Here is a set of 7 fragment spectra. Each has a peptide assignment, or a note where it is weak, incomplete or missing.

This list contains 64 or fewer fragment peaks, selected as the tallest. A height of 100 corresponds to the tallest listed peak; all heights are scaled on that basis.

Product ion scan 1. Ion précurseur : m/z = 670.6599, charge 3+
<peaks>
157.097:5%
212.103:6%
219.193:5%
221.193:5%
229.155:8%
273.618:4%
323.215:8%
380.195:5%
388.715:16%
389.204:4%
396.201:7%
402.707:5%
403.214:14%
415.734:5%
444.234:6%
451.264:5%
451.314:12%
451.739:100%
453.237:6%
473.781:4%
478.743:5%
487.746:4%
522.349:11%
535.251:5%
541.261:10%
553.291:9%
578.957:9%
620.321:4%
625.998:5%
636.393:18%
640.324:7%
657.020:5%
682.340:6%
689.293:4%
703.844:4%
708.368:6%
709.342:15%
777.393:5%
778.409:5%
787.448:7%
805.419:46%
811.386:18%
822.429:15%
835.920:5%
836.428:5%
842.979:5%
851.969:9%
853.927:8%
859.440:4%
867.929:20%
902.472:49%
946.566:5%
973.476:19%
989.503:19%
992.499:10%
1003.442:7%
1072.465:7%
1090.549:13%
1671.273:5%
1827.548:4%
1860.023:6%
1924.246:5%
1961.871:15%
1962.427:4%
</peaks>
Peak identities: {"y3": 451.264, "y5": 708.368, "y6": 805.419, "y6^2": 403.214, "y7": 902.472, "y7^2": 451.739, "y8": 989.503, "y9": 1090.549, "b2": 553.291, "b3": 640.324, "b4-98": 709.342, "b5-98": 822.429, "b6-18": 1003.442}
Leading candidate: (+304.21)-M(+15.99)TSS(+79.97)ITSPPEQYLR (prob. 85%); (+304.21)-M(+15.99)TS(+79.97)SITSPPEQYLR (prob. 10%)

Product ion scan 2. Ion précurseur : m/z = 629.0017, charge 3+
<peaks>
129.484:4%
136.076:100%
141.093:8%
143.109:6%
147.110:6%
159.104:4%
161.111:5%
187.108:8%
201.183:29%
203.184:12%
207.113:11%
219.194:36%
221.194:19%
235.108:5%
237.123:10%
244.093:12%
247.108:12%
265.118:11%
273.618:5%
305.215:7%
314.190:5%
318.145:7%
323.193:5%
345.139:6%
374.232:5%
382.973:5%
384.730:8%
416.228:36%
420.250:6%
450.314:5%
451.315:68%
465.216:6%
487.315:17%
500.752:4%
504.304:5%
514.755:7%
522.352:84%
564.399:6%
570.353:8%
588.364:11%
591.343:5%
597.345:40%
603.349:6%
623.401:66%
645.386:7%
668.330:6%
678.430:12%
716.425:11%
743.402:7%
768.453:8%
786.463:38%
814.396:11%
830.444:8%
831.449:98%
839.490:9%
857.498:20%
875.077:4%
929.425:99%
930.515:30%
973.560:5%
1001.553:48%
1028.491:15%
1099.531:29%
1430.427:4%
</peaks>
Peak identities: {"y1": 451.315, "y2": 522.352, "y3": 623.401, "y4": 786.463, "y5": 857.498, "b5": 814.396, "b6": 929.425, "b7": 1028.491, "b8": 1099.531, "y4-18": 768.453, "y4-18^2": 384.730, "y5-18": 839.490, "y5-18^2": 420.250, "b2-98": 487.315, "b3-98": 588.364, "b3-18": 668.330, "b4-98": 645.386, "b5-98": 716.425, "b6-98": 831.449, "b7-98": 930.515, "b8-98": 1001.553, "int. AY-28": 207.113, "int. AY": 235.108, "int. YT-28": 237.123, "int. GAD": 244.093, "int. YT-18": 247.108, "int. YT": 265.118, "int. TGAD": 345.139, "immonium Y": 136.076, "cleaved tag": 305.215}
Leading candidate: (+304.21)-S(+79.97)ITGADVAYTAK(+304.21) (prob. 98%)

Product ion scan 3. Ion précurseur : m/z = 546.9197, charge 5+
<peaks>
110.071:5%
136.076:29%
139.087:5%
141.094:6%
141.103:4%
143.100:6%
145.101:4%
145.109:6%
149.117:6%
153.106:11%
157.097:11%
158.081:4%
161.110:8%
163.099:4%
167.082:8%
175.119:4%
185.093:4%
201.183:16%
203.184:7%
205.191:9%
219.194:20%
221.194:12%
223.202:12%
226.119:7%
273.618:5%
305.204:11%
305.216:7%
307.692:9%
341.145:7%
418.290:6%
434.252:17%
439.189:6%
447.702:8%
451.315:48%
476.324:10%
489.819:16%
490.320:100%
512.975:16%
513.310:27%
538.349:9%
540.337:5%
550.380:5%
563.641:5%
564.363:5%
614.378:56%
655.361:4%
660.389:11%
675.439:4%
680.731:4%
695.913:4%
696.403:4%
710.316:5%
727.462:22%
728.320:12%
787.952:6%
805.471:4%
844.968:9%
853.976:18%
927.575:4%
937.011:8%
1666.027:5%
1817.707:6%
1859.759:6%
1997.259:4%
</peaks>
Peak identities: {"y1": 451.315, "y2": 614.378, "y2^2": 307.692, "y3": 727.462, "y5": 927.575, "b1": 434.252, "b3^2": 490.320, "b6^2": 660.389, "b7^2": 695.913, "b10^2": 853.976, "b9-18^2": 787.952, "b10-18^2": 844.968, "b12-18^2": 937.011, "int. PS-28": 157.097, "int. PS-18": 167.082, "int. PS": 185.093, "int. PQ": 226.119, "int. PQD": 341.145, "immonium Y": 136.076, "cleaved tag": 305.216, "b7^2 13C": 696.403}
Leading candidate: (+304.21)-ELK(+304.21)PQDATTNPSLIYK(+304.21) (prob. 99%)

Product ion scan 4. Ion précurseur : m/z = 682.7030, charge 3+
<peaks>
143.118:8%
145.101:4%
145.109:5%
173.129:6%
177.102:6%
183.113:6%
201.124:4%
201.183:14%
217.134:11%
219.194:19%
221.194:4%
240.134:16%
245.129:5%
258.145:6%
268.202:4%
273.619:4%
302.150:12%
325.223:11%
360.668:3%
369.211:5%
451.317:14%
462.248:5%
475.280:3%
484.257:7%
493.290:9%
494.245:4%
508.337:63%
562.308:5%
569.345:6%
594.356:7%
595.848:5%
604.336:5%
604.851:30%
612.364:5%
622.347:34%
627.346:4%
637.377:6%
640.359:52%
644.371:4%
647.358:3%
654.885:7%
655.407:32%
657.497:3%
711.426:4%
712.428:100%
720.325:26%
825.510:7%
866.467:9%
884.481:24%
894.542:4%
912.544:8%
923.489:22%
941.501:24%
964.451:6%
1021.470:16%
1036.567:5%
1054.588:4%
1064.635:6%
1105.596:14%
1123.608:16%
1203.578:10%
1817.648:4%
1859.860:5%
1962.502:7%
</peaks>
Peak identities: {"y1": 451.317, "y2": 508.337, "y3": 655.407, "y4": 712.428, "y5": 825.510, "y7": 1105.596, "b2": 493.290, "b3": 640.359, "b5": 884.481, "b6": 941.501, "b7": 1054.588, "y8-98": 1064.635, "y10-98^2": 654.885, "b2-18": 475.280, "b3-18": 622.347, "b5-18": 866.467, "b6-18": 923.489, "b7-18": 1036.567, "b8-98": 1123.608, "b8-18": 1203.578, "a3": 612.364, "int. FP-28": 217.134, "int. FP": 245.129, "int. PFG": 302.150}
Leading candidate: (+304.21)-STFPFGIS(+79.97)LGFGK(+304.21) (prob. 85%); (+304.21)-S(+79.97)TFPFGISLGFGK(+304.21) (prob. 10%); (+304.21)-ST(+79.97)FPFGISLGFGK(+304.21) (prob. 5%)

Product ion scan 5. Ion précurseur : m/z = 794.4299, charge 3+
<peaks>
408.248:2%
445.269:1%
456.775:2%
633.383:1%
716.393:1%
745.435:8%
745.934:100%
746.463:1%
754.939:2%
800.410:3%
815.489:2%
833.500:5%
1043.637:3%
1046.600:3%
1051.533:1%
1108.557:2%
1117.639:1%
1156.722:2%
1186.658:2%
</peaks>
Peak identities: nothing assigned
Leading candidate: not identified

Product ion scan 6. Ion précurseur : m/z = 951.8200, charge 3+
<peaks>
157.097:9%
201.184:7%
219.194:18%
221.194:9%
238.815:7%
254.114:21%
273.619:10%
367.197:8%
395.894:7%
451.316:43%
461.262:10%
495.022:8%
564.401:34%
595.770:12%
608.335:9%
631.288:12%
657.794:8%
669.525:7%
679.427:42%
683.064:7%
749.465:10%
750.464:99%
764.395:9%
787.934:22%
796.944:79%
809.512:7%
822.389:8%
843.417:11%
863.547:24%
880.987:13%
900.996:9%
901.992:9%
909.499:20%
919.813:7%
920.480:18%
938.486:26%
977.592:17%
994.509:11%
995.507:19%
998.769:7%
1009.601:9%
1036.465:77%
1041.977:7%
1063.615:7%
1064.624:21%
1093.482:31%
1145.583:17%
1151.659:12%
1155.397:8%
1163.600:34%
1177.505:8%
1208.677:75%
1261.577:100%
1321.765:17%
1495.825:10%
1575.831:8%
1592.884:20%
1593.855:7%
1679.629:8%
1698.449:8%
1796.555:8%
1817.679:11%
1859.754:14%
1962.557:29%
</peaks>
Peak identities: {"y1": 451.316, "y2": 564.401, "y3": 679.427, "y4": 750.464, "y5": 863.547, "y6": 977.592, "y7": 1064.624, "y8": 1151.659, "y9": 1208.677, "y10": 1321.765, "y12": 1495.825, "y13": 1592.884, "y13^2": 796.944, "y15^2": 880.987, "y16^2": 909.499, "b7": 1036.465, "b8": 1093.482, "b10": 1261.577, "y13-18^2": 787.934, "b2-18": 461.262, "b3-18": 608.335, "b7-98": 938.486, "b8-98": 995.507, "b10-98": 1163.600, "int. GV": 157.097}
Leading candidate: (+304.21)-SSFS(+79.97)SGVGPAPSSIGSSNIADLK(+304.21) (prob. 30%); (+304.21)-SS(+79.97)FSSGVGPAPSSIGSSNIADLK(+304.21) (prob. 30%); (+304.21)-SSFSS(+79.97)GVGPAPSSIGSSNIADLK(+304.21) (prob. 20%); (+304.21)-S(+79.97)SFSSGVGPAPSSIGSSNIADLK(+304.21) (prob. 20%)

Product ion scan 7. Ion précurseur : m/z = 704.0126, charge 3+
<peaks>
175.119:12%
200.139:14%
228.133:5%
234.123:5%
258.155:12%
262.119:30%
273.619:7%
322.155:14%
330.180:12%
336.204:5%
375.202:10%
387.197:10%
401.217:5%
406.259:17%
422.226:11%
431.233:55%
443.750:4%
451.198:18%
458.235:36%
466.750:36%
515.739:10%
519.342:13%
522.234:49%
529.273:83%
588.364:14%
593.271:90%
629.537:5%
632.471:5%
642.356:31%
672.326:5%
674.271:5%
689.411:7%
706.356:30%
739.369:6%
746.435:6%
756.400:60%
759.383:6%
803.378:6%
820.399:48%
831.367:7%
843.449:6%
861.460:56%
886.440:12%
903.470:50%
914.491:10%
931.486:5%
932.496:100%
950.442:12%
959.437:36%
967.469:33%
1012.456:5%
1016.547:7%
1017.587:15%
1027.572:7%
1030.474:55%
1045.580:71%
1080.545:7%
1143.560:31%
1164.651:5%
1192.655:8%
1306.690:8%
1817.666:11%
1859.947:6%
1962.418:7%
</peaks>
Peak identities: {"y1": 175.119, "y2": 322.155, "y3": 451.198, "y4": 522.234, "y5": 593.271, "y6": 706.356, "y7": 820.399, "y8": 967.469, "y9": 1080.545, "b1": 406.259, "b2": 519.342, "b6": 959.437, "b7": 1030.474, "b8": 1143.560, "y2-64": 258.155, "y3-64": 387.197, "y4-64": 458.235, "y5-64": 529.273, "y6-64": 642.356, "y7-64": 756.400, "y7-17": 803.378, "y8-64": 903.470, "y8-17": 950.442, "y9-64": 1016.547, "b3-98": 588.364, "b4-98": 689.411, "b5-98": 746.435, "b6-98": 861.460, "b7-98": 932.496, "b7-18": 1012.456, "b8-98": 1045.580, "b9-98": 1192.655, "b10-98": 1306.690, "int. NL-28": 200.139, "int. NL": 228.133, "int. FN-28": 234.123, "int. FN": 262.119, "int. LFN": 375.202}
Leading candidate: (+304.21)-TLS(+79.97)TGDALFNLAAEM(+15.99)R (prob. 85%); (+304.21)-TLST(+79.97)GDALFNLAAEM(+15.99)R (prob. 15%)

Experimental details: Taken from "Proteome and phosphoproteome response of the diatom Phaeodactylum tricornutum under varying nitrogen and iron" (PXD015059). Organism of origin: Phaeodactylum tricornutum. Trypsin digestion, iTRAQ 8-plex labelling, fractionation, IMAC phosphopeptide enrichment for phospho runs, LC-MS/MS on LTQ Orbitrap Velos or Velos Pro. Data were collected on LTQ Orbitrap Velos.